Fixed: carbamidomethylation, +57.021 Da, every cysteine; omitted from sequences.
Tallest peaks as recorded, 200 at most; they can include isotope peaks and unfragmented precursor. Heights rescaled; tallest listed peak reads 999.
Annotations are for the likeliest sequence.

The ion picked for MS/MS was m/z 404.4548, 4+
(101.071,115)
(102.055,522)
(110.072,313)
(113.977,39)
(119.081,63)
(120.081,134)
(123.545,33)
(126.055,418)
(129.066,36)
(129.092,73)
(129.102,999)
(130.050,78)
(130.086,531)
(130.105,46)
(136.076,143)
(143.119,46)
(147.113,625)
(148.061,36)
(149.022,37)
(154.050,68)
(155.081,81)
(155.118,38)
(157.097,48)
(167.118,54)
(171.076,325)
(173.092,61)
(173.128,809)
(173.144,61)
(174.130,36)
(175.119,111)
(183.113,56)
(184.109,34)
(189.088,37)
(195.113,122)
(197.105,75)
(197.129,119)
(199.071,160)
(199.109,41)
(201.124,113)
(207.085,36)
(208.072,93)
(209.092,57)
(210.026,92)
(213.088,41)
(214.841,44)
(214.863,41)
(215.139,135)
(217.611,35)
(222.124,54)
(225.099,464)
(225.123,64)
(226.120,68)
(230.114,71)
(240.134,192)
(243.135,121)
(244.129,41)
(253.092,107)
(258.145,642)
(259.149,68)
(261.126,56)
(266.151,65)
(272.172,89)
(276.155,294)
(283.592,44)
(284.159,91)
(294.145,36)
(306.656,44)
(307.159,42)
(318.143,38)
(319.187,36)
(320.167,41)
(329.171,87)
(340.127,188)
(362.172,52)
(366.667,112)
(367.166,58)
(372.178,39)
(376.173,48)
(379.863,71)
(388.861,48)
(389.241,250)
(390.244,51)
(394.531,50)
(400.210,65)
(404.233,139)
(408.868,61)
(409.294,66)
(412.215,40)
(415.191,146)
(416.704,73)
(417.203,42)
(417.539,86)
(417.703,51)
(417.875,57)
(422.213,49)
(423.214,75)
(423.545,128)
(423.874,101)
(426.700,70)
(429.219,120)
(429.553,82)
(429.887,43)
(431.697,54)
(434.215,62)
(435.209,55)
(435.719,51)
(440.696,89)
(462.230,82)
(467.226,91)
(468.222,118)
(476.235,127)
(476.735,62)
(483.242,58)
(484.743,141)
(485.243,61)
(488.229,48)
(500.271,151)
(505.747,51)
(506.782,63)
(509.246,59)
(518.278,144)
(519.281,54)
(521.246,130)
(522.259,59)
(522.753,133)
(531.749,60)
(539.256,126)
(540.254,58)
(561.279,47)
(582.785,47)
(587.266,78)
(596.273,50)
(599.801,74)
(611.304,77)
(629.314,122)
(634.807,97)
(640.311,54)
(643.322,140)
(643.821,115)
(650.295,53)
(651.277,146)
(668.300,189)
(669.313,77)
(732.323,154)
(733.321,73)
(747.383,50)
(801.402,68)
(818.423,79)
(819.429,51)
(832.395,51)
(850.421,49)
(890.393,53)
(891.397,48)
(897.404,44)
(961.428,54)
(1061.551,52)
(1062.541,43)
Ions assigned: 101.071 is imm(Q); 102.055 is a1; 110.072 is imm(H); 129.102 is y1-H2O; 130.086 is y1-NH3; 130.105 is y1-H2O isotope; 147.113 is y1; 189.088 is a2; 199.071 is b2-H2O; 258.145 is y2-H2O; 259.149 is y2-H2O isotope; 276.155 is y2; 340.127 is internal SHD; 372.178 is internal ELE; 389.241 is y3; 390.244 is y3 isotope; 400.210 is y10 3+; 429.219 is y11 3+; 429.553 is y11 3+ isotope; 429.887 is y11 3+ 2nd isotope; 468.222 is internal SHDK; 476.235 is b9-H2O 2+; 476.735 is b9-H2O 2+ isotope; 500.271 is y4-H2O; 518.278 is y4; 519.281 is y4 isotope; 599.801 is y10 2+; 629.314 is y5-NH3; 634.807 is y11-NH3 2+; 643.322 is y11 2+; 643.821 is y11 2+ isotope; 651.277 is b6-H2O; 747.383 is y6; 801.402 is y7-NH3; 818.423 is y7; 819.429 is y7 isotope; 850.421 is b8-H2O; 1061.551 is y9
Call: ESISHDKATQELEK
Chance of being right: 99%
Competing matches: none in contention
Precursor mass error: +0.3 ppm
Matched intensity: 40%
From protein: Thymosin beta (DPMN_113171, A0A9D4KH13)
Protein positions: 68-81

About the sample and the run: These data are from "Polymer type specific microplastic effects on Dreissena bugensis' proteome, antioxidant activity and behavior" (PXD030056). Source organism: Dreissena rostriformis bugensis. The sample: material: digestive gland. The sample was digested using trypsin. The data come from Q Exactive HF-X.